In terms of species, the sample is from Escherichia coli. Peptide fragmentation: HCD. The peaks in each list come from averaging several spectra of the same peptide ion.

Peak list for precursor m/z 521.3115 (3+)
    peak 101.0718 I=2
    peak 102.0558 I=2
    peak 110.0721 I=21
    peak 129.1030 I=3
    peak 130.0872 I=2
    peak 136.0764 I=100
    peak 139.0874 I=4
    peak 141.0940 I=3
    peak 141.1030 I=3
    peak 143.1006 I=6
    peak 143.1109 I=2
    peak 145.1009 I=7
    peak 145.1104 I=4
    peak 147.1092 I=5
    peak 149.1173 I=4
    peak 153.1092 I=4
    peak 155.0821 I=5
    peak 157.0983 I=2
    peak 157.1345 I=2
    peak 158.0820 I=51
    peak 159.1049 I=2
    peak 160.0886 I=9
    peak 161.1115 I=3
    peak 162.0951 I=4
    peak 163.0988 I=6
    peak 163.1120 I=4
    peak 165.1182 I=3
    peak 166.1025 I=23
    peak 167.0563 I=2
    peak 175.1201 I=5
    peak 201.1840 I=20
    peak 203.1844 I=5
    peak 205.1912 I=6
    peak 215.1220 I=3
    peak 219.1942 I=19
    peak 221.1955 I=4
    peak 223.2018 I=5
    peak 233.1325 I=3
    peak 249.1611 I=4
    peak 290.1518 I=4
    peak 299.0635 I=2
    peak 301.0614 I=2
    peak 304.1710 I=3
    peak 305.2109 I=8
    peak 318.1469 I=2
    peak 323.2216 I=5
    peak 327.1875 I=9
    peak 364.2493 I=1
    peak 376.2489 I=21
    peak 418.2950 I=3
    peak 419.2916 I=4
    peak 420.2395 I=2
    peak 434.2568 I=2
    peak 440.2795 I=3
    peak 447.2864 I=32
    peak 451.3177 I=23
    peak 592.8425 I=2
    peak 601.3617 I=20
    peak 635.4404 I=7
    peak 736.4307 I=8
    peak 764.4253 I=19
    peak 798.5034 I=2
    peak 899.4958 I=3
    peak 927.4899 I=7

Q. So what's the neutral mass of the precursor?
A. M = (m/z − 1.00728) × 3 = 1560.913 Da.

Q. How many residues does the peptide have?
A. Length: 9 residues.

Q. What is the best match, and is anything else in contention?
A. (itraq8)-AAPGYYLAK(itraq8), probability 0.99

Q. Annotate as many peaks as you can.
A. 136.0764 -> imm. Y, 447.2864 -> b2, 451.3177 -> y1, 376.2489 -> b1, 601.3617 -> b4, 764.4253 -> b5, 736.4307 -> a5, 305.2109 -> whole tag, 927.4899 -> b6, 635.4404 -> y3, 155.0821 -> PG internal, 419.2916 -> a2, 899.4958 -> a6, 318.1469 -> PGY internal, 798.5034 -> y4

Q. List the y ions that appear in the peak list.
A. y1, y3 and y4.

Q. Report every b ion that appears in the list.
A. b1, b2, b4, b5 and b6.

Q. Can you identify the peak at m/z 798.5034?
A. The annotation at m/z 798.5034 is y4, which stands for the last 4 residues (YLAK), charge 1+.